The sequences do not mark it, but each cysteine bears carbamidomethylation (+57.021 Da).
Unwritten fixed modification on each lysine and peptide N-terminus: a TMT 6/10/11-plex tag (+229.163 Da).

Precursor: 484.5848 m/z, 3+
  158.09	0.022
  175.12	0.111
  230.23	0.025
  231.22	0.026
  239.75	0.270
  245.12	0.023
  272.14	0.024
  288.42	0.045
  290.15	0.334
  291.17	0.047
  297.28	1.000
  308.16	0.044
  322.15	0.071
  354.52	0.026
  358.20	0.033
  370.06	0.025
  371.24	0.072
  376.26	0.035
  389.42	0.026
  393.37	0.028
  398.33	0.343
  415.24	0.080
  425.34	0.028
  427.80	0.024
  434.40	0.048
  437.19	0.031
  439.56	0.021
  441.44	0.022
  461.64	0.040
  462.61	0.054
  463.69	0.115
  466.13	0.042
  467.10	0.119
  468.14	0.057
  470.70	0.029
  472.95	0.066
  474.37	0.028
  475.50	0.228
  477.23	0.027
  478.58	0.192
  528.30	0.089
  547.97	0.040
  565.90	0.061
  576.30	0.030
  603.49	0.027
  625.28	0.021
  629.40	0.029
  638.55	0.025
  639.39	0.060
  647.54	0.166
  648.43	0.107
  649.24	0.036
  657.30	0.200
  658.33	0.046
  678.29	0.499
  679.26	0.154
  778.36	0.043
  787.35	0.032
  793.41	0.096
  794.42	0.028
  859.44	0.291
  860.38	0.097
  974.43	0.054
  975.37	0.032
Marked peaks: 158.09 is y(1)-NH3 | 175.12 is y(1) | 239.75 is y(3)(2+) | 297.28 is y(4)(2+) | 322.15 is y(2) | 358.20 is b(1) | 398.33 is y(6)(2+) | 415.24 is b(2) | 528.30 is b(3) | 565.90 is b(8)(2+) | 576.30 is y(4)-NH3 | 657.30 is b(4) | 658.33 is b(4) 13C | 778.36 is y(6)-NH3 | 859.44 is b(6) | 860.38 is b(6) 13C | 974.43 is b(7) | 975.37 is b(7) 13C
Hits:
* QGLESDDRFR	99%
Modified residues: only the fixed ones; Molecular formula: C58[13C]4H99N18[15N]O21; Calculated mass: 1450.7367 Da; Precursor mass error: -2.9 ppm; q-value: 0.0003; Species: Rattus norvegicus; Peptide ends: one end was not made by the enzyme

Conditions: Taxonomy: Rattus norvegicus. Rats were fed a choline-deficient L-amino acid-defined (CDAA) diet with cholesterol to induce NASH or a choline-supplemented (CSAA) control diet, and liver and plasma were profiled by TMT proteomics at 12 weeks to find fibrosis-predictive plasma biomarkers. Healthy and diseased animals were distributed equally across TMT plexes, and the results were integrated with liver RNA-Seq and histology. The sample: strain: Han Wistar (RjHan:WI); time: 12 weeks on diet; diet: CDAA and CSAA animals mixed in one TMT plex. Protease: trypsin. Measured on Orbitrap Fusion Lumos (CID). Low-resolution MS/MS; allow 0.5 m/z on fragment masses.